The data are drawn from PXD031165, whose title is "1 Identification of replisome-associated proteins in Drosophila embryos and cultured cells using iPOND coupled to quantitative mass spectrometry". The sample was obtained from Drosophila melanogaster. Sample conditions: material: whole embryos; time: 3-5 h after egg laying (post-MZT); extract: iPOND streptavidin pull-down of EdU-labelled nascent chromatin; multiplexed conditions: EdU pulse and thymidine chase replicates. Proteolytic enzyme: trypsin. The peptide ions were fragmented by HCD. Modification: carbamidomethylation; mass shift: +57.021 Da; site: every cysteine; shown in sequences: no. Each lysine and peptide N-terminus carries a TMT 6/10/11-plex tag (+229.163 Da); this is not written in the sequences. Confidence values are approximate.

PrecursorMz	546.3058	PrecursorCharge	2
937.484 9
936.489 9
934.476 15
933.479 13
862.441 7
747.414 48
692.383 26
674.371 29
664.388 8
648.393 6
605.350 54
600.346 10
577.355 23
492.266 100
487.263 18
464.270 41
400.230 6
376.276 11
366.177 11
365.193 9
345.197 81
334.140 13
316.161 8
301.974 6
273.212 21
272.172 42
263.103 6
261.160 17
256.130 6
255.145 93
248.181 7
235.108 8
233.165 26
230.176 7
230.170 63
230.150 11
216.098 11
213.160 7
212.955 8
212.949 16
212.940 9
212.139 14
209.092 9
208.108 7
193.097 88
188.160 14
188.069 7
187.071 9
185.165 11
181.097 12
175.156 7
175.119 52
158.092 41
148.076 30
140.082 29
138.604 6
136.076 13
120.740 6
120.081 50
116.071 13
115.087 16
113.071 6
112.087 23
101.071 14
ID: DFISQPR (confidence 99%)
Mods: only the fixed ones; Precursor mass error: -0.3 ppm; Share of listed intensity explained: 63%; Source protein: V-type proton ATPase subunit B (Vha55, P31409); Species: Drosophila melanogaster; Neutral mass: 1090.597 Da
Identified fragments: 101.07 (immonium Q) | 112.09 (immonium R-NH3) | 120.08 (immonium F) | 158.09 (y1-NH3) | 175.12 (y1) | 216.10 (internal-SQ) | 230.17 (whole tag) | 233.17 (internal-FI-CO) | 255.15 (y2-NH3) | 261.16 (internal-FI) | 272.17 (y2) | 345.20 (b1) | 400.23 (y3) | 464.27 (a2) | 487.26 (y4) | 492.27 (b2) | 577.36 (a3) | 600.35 (y5) | 605.35 (b3) | 664.39 (a4) | 674.37 (b4-H2O) | 692.38 (b4) | 747.41 (y6)